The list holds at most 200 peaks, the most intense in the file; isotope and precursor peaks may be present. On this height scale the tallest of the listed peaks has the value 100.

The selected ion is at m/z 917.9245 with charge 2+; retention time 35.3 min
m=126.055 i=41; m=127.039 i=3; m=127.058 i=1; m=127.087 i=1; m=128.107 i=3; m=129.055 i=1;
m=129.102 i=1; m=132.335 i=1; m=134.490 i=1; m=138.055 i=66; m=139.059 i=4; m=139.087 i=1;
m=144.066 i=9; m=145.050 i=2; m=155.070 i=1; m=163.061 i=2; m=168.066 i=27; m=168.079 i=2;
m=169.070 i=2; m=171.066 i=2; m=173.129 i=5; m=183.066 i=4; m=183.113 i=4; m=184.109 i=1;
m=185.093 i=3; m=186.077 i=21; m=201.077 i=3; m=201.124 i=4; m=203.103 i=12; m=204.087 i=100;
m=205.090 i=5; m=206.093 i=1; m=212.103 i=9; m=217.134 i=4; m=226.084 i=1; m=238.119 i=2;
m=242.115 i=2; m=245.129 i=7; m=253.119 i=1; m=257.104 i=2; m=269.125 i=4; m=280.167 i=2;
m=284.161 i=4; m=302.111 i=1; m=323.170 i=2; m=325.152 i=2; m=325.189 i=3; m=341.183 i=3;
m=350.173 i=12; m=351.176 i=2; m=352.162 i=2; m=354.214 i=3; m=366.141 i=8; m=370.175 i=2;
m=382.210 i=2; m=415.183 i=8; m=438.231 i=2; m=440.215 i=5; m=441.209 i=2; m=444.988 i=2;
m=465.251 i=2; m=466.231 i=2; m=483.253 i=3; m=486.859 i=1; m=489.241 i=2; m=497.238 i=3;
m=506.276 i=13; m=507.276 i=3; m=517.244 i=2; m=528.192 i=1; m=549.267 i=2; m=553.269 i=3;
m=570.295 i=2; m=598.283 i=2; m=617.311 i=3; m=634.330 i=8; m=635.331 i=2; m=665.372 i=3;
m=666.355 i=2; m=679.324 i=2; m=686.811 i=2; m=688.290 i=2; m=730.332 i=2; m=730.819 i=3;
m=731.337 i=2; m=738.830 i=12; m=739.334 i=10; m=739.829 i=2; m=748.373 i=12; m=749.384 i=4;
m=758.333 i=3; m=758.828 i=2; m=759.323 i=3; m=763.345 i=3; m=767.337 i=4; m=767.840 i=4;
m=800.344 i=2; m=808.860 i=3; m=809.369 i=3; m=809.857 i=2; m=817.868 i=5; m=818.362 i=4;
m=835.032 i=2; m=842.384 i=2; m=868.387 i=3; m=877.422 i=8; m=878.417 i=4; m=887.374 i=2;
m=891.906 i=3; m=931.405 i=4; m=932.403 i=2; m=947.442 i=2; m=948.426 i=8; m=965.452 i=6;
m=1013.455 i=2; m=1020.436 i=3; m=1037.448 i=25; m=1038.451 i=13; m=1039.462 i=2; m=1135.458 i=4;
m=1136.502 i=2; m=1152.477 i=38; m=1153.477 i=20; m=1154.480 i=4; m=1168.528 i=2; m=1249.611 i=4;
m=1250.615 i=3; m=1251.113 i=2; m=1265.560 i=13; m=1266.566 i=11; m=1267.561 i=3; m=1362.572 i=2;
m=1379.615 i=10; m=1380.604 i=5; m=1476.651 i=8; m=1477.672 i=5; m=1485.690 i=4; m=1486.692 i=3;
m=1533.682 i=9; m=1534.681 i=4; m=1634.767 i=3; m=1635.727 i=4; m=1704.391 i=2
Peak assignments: 253.119 y(2); 350.173 y(3); 506.276 y(4); 634.330 y(5); 748.373 y(6); 877.422 y(7); 1037.448 y(8); 1152.477 y(9); 1265.560 y(10); 1379.615 y(11); 1476.651 y(12); 738.830 y(12)++; 1533.682 y(13); 767.337 y(13)++; 817.868 y(14)++; 868.387 y(15)++; 201.124 b(2); 570.295 b(6); 1485.690 b(13); 489.241 y(4)-NH3; 617.311 y(5)-NH3; 731.337 y(6)-NH3; 1020.436 y(8)-NH3; 1135.458 y(9)-NH3; 1362.572 y(11)-NH3; 730.332 y(12)-NH3++; 758.333 y(13)-H2O++; 808.860 y(14)-H2O++; 183.113 b(2)-H2O; 284.161 b(3)-H2O; 341.183 b(4)-H2O; 438.231 b(5)-H2O; 553.269 b(6)-NH3; 665.372 b(7)-H2O; 666.355 b(7)-NH3; 173.129 a(2); 269.125 int GPN; 325.189 int PNL; 370.175 int TGPN; 382.210 int GPNL; 440.215 int PNLD; 351.176 y(3) iso1; 507.276 y(4) iso1; 635.331 y(5) iso1; 739.334 y(12)++ iso1; 739.829 y(12)++ iso2; 749.384 y(6) iso1; 758.828 y(13)-H2O++ iso1; 759.323 y(13)-H2O++ iso2; 767.840 y(13)++ iso1; 809.369 y(14)-H2O++ iso1; 818.362 y(14)++ iso1; 878.417 y(7) iso1; 1038.451 y(8) iso1; 1039.462 y(8) iso2; 1153.477 y(9) iso1; 1154.480 y(9) iso2; 1266.566 y(10) iso1; 1267.561 y(10) iso2; 1486.692 b(13) iso1; 1534.681 y(13) iso1
Proposed peptides:
* VTTGPNLDC(cam)ENQRPFS (98%)
Modifications: carbamidomethylation on C9 | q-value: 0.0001 | Stretches of unproven order: F15-S16

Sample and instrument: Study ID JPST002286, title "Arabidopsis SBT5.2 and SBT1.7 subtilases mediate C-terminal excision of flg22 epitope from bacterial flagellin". Recorded for this sample: organism: Arabidopsis thaliana; strain: Columbia; material: submerged culture medium; genotype: wild type; medium: B5 liquid medium with 1% sucrose; extract: Lys-C/trypsin digest. The proteins underwent trypsin digestion. Acquisition: HCD on Q Exactive.